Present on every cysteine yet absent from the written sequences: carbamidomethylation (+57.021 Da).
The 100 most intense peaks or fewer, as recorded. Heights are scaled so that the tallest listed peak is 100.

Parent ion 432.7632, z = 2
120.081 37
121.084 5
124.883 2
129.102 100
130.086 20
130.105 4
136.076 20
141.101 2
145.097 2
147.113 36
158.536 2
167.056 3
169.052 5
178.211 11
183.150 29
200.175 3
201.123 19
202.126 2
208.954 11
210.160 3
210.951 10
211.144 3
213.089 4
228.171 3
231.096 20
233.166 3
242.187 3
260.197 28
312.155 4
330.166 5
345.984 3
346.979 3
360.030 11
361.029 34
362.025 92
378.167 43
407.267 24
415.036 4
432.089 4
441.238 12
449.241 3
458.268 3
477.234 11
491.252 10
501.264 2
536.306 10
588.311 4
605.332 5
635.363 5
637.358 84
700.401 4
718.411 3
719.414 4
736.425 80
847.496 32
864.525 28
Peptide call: KVTEFLK [high, 99%]
Monoisotopic mass: 863.5117 Da
Error: +0.2 ppm
Bonds covered: 6 of 6
Fragment assignments:
- y1 +K, 147.11
- y2 +L, 260.20
- y3 +F, 407.27
- y4 +E, 536.31
- y5 +T, 637.36
- y6 +V, 736.43
- b2 +KV, 228.17
- b5 +TEF, 605.33
- b6 +L, 718.41
- y1-H2O, 129.10
- y1-NH3, 130.09
- y2-H2O, 242.19
- b2-H2O, 210.16
- b2-NH3, 211.14
- b4-NH3, 441.24
- b6-H2O, 700.40
- a2, 200.18
- prec, 864.53
- VT internal, 201.12
- TE-H2O internal, 213.09
- TE internal, 231.10
- VTE-H2O internal, 312.16
- VTE internal, 330.17
- TEF internal, 378.17
- VTEF internal, 477.23
- TEFL internal, 491.25
- imm(F), 120.08
- imm(F) iso1, 121.08
- y1-H2O iso1, 130.11
- VT internal iso1, 202.13

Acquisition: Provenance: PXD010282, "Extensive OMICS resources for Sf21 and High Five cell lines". The study covers Spodoptera frugiperda and Trichoplusia ni. Recorded for this sample: strain: High Five; material: cells; extract: tryptic peptides, high pH reversed-phase prefractionated; method: MaxQuant Andromeda peak list, HCD FTMS. Cleaved with trypsin. Peaks come from MaxQuant's processed lists, in which most multiply charged fragments are given as 1+.